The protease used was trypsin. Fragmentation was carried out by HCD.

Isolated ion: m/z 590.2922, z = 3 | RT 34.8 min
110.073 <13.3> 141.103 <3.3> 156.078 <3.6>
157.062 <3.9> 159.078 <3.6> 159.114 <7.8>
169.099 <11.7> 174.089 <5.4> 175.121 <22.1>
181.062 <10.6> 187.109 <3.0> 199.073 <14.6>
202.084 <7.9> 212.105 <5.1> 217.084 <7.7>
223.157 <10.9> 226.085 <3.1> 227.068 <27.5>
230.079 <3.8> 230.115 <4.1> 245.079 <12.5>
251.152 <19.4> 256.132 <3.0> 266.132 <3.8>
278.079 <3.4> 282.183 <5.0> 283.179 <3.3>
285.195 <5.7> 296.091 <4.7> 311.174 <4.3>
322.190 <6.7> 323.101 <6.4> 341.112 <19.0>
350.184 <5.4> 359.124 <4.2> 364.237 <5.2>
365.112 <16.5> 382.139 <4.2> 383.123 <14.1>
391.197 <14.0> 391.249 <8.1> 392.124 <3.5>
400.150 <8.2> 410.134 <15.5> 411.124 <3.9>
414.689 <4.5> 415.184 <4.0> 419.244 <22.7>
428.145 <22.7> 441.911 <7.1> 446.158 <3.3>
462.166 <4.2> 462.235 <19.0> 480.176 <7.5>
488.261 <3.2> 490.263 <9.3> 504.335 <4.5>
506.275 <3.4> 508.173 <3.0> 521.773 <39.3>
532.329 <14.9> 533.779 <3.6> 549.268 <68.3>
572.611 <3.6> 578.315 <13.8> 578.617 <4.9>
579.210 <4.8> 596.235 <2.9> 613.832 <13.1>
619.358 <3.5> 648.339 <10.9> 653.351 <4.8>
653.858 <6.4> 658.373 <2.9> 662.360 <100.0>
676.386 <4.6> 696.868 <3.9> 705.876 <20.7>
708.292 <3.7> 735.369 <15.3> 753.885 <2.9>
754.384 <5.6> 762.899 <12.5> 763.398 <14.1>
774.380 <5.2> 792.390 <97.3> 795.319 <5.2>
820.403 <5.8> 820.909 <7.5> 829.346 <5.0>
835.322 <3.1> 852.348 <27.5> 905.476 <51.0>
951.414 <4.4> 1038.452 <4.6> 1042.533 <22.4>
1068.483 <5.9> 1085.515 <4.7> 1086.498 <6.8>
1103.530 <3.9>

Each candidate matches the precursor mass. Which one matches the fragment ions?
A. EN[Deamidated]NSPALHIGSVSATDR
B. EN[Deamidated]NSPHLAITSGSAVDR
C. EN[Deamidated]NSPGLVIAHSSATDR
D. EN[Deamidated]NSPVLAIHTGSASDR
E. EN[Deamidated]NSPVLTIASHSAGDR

EN[Deamidated]NSPALHIGSVSATDR, candidate A. How many b and y ions does each candidate match? 19 for A, 11 for B, 12 for C, 9 for D and 10 for E.

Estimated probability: 95%
Other possibilities: ENN[Deamidated]SPALHIGSVSATDR (5%)
Assigned peaks for the first candidate:
y1 175.121
y3 391.197
y4 462.235
y5 549.268
y6 648.339
y7 735.369
y8 792.390
y9 905.476
y10 1042.533
y10 2+ 521.773
y11 2+ 578.315
y12 2+ 613.832
y13 2+ 662.360
y14 2+ 705.876
y15 2+ 762.899
y16 2+ 820.403
b2 245.079
b3 359.124
b4 446.158
y5-H2O 2+ 266.132
y8-H2O 774.380
y13-H2O 2+ 653.351
y14-H2O 2+ 696.868
y15-H2O 2+ 753.885
y15-NH3 2+ 754.384
b2-H2O 227.068
b3-H2O 341.112
b4-H2O 428.145
b6-H2O 596.235
b11-H2O 1103.530
a2 217.084
internal-PA-CO 141.103
internal-SA 159.078
internal-SV-CO 159.114
internal-PA 169.099
internal-NS-CO 174.089
internal-SV 187.109
internal-NS 202.084
internal-LH-CO 223.157
internal-N[Deamidated]N 230.079
internal-LH 251.152
internal-SPA 256.132
internal-PAL 282.183
internal-ALH 322.190
internal-LHI 364.237
internal-PALH 419.244
internal-PALHI 532.329
imm H 110.073
y13-H2O 2+ M+1 653.858
y15 2+ M+1 763.398
y16 2+ M+1 820.909